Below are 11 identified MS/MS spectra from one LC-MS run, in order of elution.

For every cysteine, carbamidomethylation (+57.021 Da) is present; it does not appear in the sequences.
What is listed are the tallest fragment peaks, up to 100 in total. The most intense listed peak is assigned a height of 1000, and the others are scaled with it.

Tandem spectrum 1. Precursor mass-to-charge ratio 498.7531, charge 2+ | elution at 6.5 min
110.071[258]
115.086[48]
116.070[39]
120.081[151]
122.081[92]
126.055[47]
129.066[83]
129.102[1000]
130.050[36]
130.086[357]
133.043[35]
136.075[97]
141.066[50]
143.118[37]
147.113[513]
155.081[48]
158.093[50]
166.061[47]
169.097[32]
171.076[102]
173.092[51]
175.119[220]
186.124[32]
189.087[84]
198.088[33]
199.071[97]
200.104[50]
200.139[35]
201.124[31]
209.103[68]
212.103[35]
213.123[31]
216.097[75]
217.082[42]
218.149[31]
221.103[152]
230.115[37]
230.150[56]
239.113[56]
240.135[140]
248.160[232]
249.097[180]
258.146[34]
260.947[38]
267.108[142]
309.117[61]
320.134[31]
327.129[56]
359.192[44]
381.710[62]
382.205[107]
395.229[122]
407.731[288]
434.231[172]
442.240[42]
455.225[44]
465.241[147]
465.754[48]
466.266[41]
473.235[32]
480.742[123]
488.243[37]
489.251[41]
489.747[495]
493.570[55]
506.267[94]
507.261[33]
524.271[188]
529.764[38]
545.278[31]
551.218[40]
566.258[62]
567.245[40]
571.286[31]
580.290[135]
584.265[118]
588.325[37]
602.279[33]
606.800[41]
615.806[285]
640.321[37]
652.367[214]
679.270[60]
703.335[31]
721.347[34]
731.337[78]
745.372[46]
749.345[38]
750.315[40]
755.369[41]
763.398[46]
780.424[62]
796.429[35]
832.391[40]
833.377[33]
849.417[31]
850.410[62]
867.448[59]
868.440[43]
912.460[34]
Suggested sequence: ESQKEFTK (very strong)
Mass error: -0.7 ppm
Order not fixed by the main ion series: none
Fragment assignments:
| m/z | ion |
|---|---|
| 120.081 | F immonium |
| 129.102 | y1-H2O+ |
| 130.086 | y1-NH3+ |
| 147.113 | y1+ |
| 189.087 | a2+ |
| 199.071 | b2-H2O+ |
| 217.082 | b2+ |
| 230.150 | y2-H2O+ |
| 248.160 | y2+ |
| 327.129 | b3-H2O+ |
| 381.710 | y6-H2O++ |
| 382.205 | y6-NH3++ |
| 395.229 | y3+ |
| 434.231 | y7++ |
| 455.225 | b4-H2O+ |
| 473.235 | b4+ |
| 489.747 | precursor-H2O++ |
| 524.271 | y4+ |
| 584.265 | b5-H2O+ |
| 602.279 | b5+ |
| 652.367 | y5+ |
| 721.347 | a6+ |
| 731.337 | b6-H2O+ |
| 749.345 | b6+ |
| 763.398 | y6-NH3+ |
| 780.424 | y6+ |
| 832.391 | b7-H2O+ |

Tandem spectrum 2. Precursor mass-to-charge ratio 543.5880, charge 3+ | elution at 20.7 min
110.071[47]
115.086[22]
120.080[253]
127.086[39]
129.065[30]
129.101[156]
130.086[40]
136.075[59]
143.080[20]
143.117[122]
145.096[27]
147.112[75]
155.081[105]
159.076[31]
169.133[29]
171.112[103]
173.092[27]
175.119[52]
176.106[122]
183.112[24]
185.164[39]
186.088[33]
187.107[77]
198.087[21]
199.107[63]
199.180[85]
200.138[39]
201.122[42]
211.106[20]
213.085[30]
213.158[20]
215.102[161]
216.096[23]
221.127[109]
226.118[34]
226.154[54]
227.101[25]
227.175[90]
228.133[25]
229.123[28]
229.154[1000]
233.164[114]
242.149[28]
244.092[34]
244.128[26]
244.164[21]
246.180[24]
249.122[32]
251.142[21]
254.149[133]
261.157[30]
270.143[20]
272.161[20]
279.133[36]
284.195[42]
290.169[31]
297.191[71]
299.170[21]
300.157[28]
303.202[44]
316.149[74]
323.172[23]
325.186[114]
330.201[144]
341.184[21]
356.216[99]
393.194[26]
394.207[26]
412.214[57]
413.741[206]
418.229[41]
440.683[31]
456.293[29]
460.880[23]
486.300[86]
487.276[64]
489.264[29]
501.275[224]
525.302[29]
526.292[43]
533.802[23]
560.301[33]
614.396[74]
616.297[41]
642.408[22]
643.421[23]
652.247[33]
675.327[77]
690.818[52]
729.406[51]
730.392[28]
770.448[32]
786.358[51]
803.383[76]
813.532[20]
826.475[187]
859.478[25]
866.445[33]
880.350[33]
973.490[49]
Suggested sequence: FTPEQCHIDPATGR (strong)
Mass error: +0.5 ppm
Order not fixed by the main ion series: F1-T2, P3-C6, H7-I8, P10-G13
Fragment assignments:
| m/z | ion |
|---|---|
| 110.071 | H immonium |
| 120.080 | F immonium |
| 175.119 | y1+ |
| 221.127 | a2+ |
| 249.122 | b2+ |
| 251.142 | y5++ |
| 460.880 | y12+++ |
| 501.275 | y5+ |
| 616.297 | y6+ |
| 690.818 | y12++ |
| 866.445 | y8+ |

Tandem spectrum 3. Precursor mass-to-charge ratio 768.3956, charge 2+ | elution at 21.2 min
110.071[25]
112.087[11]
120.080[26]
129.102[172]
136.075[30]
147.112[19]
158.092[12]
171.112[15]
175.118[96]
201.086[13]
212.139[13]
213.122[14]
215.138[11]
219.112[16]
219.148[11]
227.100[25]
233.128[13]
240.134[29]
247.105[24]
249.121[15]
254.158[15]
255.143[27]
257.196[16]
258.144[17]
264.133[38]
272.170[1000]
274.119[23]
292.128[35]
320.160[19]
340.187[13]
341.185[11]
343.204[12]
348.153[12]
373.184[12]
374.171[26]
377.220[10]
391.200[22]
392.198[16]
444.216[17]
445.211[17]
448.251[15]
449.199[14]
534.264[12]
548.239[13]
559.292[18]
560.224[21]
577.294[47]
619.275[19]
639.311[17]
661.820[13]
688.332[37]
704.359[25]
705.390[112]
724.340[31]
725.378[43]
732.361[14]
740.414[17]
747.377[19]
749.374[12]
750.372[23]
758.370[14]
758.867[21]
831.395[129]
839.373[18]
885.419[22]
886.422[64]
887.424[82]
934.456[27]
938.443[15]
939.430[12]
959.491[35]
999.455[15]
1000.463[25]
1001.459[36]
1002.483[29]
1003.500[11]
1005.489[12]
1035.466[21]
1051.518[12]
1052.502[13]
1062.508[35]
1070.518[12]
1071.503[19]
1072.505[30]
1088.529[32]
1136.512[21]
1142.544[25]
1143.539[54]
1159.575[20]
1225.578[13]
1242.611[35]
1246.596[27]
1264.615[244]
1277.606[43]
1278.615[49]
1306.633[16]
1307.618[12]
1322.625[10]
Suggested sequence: KTFAEKPAEFDPR (very strong)
Mass error: -0.9 ppm
Order not fixed by the main ion series: K1-T2, P7-E9, F10-D11
Fragment assignments:
| m/z | ion |
|---|---|
| 112.087 | R-NH3 immonium |
| 120.080 | F immonium |
| 158.092 | y1-NH3+ |
| 175.118 | y1+ |
| 201.086 | int AE |
| 212.139 | b2-H2O+ |
| 213.122 | b2-NH3+ |
| 219.112 | int FA |
| 240.134 | int EK-H2O |
| 249.121 | int TF |
| 254.158 | y2-H2O+ |
| 255.143 | y2-NH3+ |
| 258.144 | int EK |
| 272.170 | y2+ |
| 320.160 | int TFA |
| 348.153 | int FAE |
| 377.220 | b3+ |
| 448.251 | b4+ |
| 449.199 | int TFAE |
| 534.264 | y4+ |
| 559.292 | b5-H2O+ |
| 577.294 | b5+ |
| 705.390 | b6+ |
| 831.395 | y7+ |
| 959.491 | y8+ |
| 1070.518 | y9-H2O+ |
| 1071.503 | y9-NH3+ |
| 1088.529 | y9+ |
| 1142.544 | y10-NH3+ |
| 1159.575 | y10+ |
| 1246.596 | b11-H2O+ |
| 1264.615 | b11+ |
| 1306.633 | y11+ |

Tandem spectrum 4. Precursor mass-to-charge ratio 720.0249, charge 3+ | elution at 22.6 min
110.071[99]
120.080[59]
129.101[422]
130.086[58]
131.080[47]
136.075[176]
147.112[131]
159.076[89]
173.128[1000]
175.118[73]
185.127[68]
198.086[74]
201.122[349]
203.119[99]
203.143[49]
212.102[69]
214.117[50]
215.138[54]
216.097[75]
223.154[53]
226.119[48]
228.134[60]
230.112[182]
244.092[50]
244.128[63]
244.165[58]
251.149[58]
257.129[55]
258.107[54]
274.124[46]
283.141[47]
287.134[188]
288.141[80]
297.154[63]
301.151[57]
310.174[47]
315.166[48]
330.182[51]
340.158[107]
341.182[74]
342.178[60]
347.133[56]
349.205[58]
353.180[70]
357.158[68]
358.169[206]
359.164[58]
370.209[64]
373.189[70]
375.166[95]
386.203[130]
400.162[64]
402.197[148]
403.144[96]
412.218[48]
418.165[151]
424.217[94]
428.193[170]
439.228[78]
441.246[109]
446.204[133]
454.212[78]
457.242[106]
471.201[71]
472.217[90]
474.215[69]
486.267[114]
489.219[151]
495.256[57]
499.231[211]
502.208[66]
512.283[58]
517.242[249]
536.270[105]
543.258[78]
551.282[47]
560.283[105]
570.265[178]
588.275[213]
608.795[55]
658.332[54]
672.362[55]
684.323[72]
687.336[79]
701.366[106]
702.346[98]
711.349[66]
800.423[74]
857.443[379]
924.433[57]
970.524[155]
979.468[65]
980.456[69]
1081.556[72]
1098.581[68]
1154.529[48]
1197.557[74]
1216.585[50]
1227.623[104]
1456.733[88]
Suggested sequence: TVTGEDVTQEQLGGASVHTTK (very strong)
Mass error: -1.0 ppm
Order not fixed by the main ion series: T1-V2, T3-V7, T8-Q9, G14-A15, S16-V17
Fragment assignments:
| m/z | ion |
|---|---|
| 110.071 | H immonium |
| 129.101 | y1-H2O+ |
| 130.086 | y1-NH3+ |
| 147.112 | y1+ |
| 173.128 | a2+ |
| 198.086 | int GAS-H2O |
| 201.122 | b2+ |
| 216.097 | int GAS |
| 228.134 | int LGG |
| 315.166 | int GASV |
| 340.158 | int HTT |
| 341.182 | b4-H2O+ |
| 349.205 | y3+ |
| 403.144 | int TGED |
| 439.228 | int VHTT |
| 486.267 | y4+ |
| 672.362 | y6+ |
| 684.323 | b7-H2O+ |
| 800.423 | y8+ |
| 857.443 | y9+ |
| 970.524 | y10+ |
| 979.468 | y19++ |
| 1081.556 | y11-NH3+ |
| 1098.581 | y11+ |
| 1227.623 | y12+ |
| 1456.733 | y14+ |

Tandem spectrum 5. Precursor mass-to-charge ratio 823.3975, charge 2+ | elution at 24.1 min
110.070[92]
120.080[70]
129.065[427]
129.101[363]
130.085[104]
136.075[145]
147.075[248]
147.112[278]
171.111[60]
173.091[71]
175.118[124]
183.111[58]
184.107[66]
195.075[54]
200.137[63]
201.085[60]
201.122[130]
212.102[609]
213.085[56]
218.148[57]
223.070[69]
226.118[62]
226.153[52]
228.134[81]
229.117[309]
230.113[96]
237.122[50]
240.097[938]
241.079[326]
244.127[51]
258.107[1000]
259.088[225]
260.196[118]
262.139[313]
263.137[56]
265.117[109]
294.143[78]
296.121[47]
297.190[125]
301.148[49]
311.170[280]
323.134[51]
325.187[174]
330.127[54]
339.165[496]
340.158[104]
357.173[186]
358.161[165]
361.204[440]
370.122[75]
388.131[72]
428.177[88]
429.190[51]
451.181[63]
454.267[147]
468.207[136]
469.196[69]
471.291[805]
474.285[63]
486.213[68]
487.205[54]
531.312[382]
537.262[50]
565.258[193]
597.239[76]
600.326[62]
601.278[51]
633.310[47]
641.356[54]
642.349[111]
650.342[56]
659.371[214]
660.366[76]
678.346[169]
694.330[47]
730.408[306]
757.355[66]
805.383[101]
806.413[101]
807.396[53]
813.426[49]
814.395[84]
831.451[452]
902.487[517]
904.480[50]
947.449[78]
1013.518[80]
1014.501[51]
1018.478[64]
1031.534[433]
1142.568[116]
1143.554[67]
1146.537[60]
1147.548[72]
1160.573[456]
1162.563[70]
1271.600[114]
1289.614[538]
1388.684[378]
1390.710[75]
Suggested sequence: EQVEEEATAQGIVDK (very strong)
Mass error: -2.3 ppm
Order not fixed by the main ion series: E1-Q2
Fragment assignments:
| m/z | ion |
|---|---|
| 129.101 | y1-H2O+ |
| 130.085 | y1-NH3+ |
| 147.112 | y1+ |
| 171.111 | int GI |
| 173.091 | int AT |
| 200.137 | int QV-CO |
| 201.085 | int EA |
| 201.122 | int VE-CO |
| 228.134 | int QV |
| 229.117 | int VE |
| 230.113 | a2+ |
| 240.097 | b2-H2O+ |
| 241.079 | b2-NH3+ |
| 244.127 | y2-H2O+ |
| 258.107 | b2+ |
| 262.139 | y2+ |
| 301.148 | int TAQ |
| 330.127 | int EEA |
| 339.165 | b3-H2O+ |
| 357.173 | b3+ |
| 358.161 | int VEE |
| 361.204 | y3+ |
| 370.122 | int EEE-H2O |
| 388.131 | int EEE |
| 468.207 | b4-H2O+ |
| 469.196 | b4-NH3+ |
| 474.285 | y4+ |
| 486.213 | b4+ |
| 531.312 | y5+ |
| 597.239 | b5-H2O+ |
| 641.356 | y6-H2O+ |
| 642.349 | y6-NH3+ |
| 659.371 | y6+ |
| 730.408 | y7+ |
| 814.395 | precursor-H2O++ |
| 831.451 | y8+ |
| 902.487 | y9+ |
| 1013.518 | y10-H2O+ |
| 1014.501 | y10-NH3+ |
| 1031.534 | y10+ |
| 1142.568 | y11-H2O+ |
| 1143.554 | y11-NH3+ |
| 1160.573 | y11+ |
| 1271.600 | y12-H2O+ |
| 1289.614 | y12+ |
| 1388.684 | y13+ |

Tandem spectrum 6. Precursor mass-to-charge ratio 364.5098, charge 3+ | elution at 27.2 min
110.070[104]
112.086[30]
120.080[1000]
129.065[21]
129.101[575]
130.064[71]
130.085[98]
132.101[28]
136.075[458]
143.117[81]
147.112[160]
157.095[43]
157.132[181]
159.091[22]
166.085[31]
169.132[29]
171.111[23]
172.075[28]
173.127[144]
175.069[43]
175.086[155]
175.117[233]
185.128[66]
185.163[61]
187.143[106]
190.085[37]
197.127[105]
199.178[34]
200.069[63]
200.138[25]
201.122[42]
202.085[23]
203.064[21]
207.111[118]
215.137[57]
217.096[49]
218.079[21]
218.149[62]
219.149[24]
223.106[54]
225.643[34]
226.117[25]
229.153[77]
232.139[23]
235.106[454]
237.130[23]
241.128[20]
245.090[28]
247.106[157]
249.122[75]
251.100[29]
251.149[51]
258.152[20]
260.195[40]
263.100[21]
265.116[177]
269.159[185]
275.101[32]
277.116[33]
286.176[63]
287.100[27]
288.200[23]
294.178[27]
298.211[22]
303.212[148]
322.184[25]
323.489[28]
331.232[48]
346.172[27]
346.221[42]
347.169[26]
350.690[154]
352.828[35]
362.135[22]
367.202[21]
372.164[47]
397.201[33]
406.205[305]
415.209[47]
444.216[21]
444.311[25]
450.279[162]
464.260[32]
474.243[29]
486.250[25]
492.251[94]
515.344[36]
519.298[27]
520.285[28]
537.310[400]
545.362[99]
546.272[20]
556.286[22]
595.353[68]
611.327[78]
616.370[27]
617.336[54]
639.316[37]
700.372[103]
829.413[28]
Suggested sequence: DFEYSFKR (very strong)
Mass error: -0.7 ppm
Order not fixed by the main ion series: D1-F2
Fragment assignments:
| m/z | ion |
|---|---|
| 112.086 | R-NH3 immonium |
| 120.080 | F immonium |
| 136.075 | Y immonium |
| 175.117 | y1+ |
| 223.106 | int YS-CO |
| 225.643 | y3++ |
| 235.106 | a2+ |
| 245.090 | b2-H2O+ |
| 249.122 | int FE-CO |
| 251.100 | int YS |
| 263.100 | b2+ |
| 269.159 | y4++ |
| 277.116 | int FE |
| 303.212 | y2+ |
| 350.690 | y5++ |
| 406.205 | y6-H2O++ |
| 415.209 | y6++ |
| 450.279 | y3+ |
| 519.298 | y4-H2O+ |
| 520.285 | y4-NH3+ |
| 537.310 | y4+ |
| 700.372 | y5+ |
| 829.413 | y6+ |

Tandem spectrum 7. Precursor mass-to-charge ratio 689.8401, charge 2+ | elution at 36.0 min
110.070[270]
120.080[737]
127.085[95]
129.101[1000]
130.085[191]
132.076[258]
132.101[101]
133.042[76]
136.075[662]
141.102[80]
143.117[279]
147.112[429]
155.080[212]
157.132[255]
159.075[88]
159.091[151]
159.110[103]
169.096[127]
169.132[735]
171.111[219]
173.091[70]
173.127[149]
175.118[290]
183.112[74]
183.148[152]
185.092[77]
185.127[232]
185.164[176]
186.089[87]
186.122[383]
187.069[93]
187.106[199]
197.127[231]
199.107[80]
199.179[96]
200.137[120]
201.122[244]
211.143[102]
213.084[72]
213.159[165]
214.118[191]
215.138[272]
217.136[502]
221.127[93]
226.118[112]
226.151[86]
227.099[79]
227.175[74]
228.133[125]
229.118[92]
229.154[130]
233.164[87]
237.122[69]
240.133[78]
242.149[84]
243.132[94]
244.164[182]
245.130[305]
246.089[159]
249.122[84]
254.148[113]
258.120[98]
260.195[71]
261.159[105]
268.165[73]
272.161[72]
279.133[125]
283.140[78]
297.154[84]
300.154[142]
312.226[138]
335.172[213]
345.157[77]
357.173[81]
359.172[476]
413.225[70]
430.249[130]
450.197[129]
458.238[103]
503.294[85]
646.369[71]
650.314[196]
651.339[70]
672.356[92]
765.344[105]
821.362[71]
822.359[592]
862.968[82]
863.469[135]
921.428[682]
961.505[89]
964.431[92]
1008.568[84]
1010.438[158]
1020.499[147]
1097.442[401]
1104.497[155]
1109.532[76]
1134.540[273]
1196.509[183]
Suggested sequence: LMNVVGDSIDGMK (very strong)
Mass error: +1.8 ppm
Order not fixed by the main ion series: L1-M2, S8-I9, G11-M12
Fragment assignments:
| m/z | ion |
|---|---|
| 129.101 | y1-H2O+ |
| 130.085 | y1-NH3+ |
| 147.112 | y1+ |
| 217.136 | a2+ |
| 245.130 | b2+ |
| 335.172 | y3+ |
| 345.157 | int MNV |
| 359.172 | b3+ |
| 430.249 | a4+ |
| 450.197 | y4+ |
| 458.238 | b4+ |
| 650.314 | y6+ |
| 765.344 | y7+ |
| 822.359 | y8+ |
| 921.428 | y9+ |
| 1020.499 | y10+ |
| 1134.540 | y11+ |

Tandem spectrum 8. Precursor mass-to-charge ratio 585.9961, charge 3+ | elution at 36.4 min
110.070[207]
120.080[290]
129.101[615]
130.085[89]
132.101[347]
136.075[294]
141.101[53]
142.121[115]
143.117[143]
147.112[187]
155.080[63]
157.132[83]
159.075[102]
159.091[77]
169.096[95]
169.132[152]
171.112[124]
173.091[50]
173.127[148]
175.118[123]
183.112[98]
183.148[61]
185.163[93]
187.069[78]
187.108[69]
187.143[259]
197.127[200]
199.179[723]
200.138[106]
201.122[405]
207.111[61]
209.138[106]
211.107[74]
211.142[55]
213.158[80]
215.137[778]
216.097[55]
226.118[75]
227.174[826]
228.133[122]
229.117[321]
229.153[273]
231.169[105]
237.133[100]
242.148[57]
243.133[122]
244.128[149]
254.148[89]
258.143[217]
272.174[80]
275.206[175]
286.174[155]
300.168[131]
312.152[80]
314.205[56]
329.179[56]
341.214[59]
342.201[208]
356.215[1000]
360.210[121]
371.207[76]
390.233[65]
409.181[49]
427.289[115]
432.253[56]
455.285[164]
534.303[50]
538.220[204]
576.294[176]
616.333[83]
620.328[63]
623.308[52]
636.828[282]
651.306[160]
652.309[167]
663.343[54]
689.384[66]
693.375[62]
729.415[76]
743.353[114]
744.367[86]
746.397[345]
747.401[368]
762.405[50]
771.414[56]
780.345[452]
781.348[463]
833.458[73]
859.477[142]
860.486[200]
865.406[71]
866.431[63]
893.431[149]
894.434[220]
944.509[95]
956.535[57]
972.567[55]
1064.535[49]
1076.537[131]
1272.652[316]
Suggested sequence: ITGVIPVDQAVEQMKK (very strong)
Mass error: +3.6 ppm
Order not fixed by the main ion series: I1-T2, G3-V4, P6-V7, D8-A10, Q13-M14
Fragment assignments:
| m/z | ion |
|---|---|
| 129.101 | y1-H2O+ |
| 130.085 | y1-NH3+ |
| 147.112 | y1+ |
| 187.143 | a2+ |
| 197.127 | b2-H2O+ |
| 215.137 | b2+ |
| 254.148 | b3-H2O+ |
| 275.206 | y2+ |
| 534.303 | y4+ |
| 636.828 | y11++ |
| 663.343 | y5+ |
| 693.375 | y12++ |
| 762.405 | y6+ |
| 771.414 | y14++ |
| 1076.537 | y9+ |
| 1272.652 | y11+ |

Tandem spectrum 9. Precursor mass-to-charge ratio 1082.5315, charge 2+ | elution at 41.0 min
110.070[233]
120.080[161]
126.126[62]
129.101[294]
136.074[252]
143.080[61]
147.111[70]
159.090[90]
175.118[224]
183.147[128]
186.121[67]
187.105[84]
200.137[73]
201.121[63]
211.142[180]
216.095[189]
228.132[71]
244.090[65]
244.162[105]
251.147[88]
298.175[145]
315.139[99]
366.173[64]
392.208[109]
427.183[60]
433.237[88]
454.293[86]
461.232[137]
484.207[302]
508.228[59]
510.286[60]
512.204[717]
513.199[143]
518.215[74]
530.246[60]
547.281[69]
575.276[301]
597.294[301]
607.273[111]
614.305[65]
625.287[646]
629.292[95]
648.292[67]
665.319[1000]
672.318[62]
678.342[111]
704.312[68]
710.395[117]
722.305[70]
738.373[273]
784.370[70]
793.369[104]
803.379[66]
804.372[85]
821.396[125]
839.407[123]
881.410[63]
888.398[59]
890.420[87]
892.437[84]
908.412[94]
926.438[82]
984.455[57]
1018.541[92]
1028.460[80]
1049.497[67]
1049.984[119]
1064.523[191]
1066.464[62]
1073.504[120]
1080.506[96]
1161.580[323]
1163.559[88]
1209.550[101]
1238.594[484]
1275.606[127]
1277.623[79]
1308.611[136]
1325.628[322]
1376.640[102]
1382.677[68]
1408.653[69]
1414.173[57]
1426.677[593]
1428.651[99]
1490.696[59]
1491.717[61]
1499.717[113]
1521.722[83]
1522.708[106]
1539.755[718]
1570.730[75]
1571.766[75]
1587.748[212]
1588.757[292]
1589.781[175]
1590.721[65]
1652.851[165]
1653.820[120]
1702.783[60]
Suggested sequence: STADHIITSPLFTDPTYER (very strong)
Mass error: +0.0 ppm
Order not fixed by the main ion series: S1-H5, P10-L11, F12-D14, P15-E18
Fragment assignments:
| m/z | ion |
|---|---|
| 110.070 | H immonium |
| 120.080 | F immonium |
| 136.074 | Y immonium |
| 175.118 | y1+ |
| 183.147 | int PL-CO |
| 211.142 | int PL |
| 251.147 | int HI |
| 298.175 | int SPL |
| 366.173 | int DHI |
| 512.204 | b5+ |
| 597.294 | a6+ |
| 607.273 | b6-H2O+ |
| 625.287 | b6+ |
| 648.292 | y5-NH3+ |
| 665.319 | y5+ |
| 738.373 | b7+ |
| 1028.460 | y8+ |
| 1238.594 | y10+ |
| 1308.611 | y11-NH3+ |
| 1325.628 | y11+ |
| 1408.653 | y12-H2O+ |
| 1426.677 | y12+ |
| 1499.717 | b14+ |
| 1539.755 | y13+ |
| 1652.851 | y14+ |

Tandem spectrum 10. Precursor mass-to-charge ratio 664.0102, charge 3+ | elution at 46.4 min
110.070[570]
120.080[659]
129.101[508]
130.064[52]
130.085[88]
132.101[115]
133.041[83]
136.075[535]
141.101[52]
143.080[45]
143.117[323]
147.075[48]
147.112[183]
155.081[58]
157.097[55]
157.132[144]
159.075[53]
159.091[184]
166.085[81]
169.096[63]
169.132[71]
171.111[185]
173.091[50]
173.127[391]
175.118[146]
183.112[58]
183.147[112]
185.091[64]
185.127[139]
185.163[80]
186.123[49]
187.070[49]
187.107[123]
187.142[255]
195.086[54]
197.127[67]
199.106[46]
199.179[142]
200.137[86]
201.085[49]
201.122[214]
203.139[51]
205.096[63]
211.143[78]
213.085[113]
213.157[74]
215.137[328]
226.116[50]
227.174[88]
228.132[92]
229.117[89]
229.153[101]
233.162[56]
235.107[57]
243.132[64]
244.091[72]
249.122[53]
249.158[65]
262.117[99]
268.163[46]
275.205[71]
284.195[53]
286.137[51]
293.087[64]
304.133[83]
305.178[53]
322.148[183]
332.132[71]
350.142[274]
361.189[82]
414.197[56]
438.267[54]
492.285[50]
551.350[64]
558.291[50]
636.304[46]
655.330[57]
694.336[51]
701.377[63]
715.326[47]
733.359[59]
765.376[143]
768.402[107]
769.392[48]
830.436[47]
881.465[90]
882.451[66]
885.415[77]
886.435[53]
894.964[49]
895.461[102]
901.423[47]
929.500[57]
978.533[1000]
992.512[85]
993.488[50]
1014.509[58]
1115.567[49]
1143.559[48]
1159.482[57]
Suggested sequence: AVNEVKDEIGGIAM[+15.9949]EIASK (strong)
Mass error: -0.0 ppm
Order not fixed by the main ion series: A1-V2, N3-E4, V5-E8, G10-I12, M14-I16, A17-S18
Fragment assignments:
| m/z | ion |
|---|---|
| 129.101 | y1-H2O+ |
| 130.085 | y1-NH3+ |
| 143.117 | a2+ |
| 147.112 | y1+ |
| 171.111 | b2+ |
| 201.122 | y4-NH3++ |
| 305.178 | y3+ |
| 414.197 | b4+ |
| 694.336 | y6+ |
| 701.377 | y7-CH4SO+ |
| 765.376 | y7+ |
| 885.415 | b8+ |
| 992.512 | y10+ |

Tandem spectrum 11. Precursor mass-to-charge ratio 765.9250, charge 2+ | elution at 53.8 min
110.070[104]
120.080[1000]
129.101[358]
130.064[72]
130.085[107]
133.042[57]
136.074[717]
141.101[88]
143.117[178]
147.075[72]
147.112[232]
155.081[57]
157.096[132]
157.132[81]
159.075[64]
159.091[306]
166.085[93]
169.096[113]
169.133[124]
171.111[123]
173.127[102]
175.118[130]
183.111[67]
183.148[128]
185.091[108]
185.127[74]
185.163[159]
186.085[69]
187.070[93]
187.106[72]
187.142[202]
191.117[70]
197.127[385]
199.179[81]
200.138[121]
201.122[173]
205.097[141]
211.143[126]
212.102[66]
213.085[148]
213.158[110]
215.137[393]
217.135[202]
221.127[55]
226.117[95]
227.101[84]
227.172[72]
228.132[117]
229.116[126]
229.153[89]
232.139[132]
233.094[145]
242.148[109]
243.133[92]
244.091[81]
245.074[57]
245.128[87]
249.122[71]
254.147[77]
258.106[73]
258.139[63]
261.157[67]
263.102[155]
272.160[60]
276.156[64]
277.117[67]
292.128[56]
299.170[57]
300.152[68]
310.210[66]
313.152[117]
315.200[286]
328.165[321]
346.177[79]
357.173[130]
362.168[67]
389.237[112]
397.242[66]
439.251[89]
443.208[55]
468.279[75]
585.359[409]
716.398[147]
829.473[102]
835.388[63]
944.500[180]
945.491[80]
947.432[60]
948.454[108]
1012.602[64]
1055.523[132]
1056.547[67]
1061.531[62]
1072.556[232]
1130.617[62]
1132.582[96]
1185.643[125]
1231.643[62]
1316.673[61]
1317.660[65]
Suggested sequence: ITMIQDIMPVLEK (strong)
Mass error: +10.3 ppm
Order not fixed by the main ion series: I1-T2, P9-V10
Fragment assignments:
| m/z | ion |
|---|---|
| 129.101 | y1-H2O+ |
| 130.085 | y1-NH3+ |
| 147.112 | y1+ |
| 187.142 | a2+ |
| 197.127 | b2-H2O+ |
| 215.137 | b2+ |
| 258.139 | y2-H2O+ |
| 276.156 | y2+ |
| 310.210 | int PVL |
| 328.165 | b3-H2O+ |
| 346.177 | b3+ |
| 357.173 | int IQD |
| 389.237 | y3+ |
| 439.251 | int PVLE |
| 585.359 | y5+ |
| 716.398 | y6+ |
| 829.473 | y7+ |
| 944.500 | y8+ |
| 1055.523 | y9-NH3+ |
| 1072.556 | y9+ |
| 1185.643 | y10+ |
| 1316.673 | y11+ |

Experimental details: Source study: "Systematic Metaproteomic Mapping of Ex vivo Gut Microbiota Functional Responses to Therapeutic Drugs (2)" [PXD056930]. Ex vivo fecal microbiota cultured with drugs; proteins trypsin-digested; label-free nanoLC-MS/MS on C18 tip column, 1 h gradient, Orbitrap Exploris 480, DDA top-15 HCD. Sample details: organism: human gut metagenome; material: feces (ex vivo cultured gut microbiota). Protease: trypsin. Fragmentation was carried out by HCD, with Orbitrap Exploris 480 as the instrument.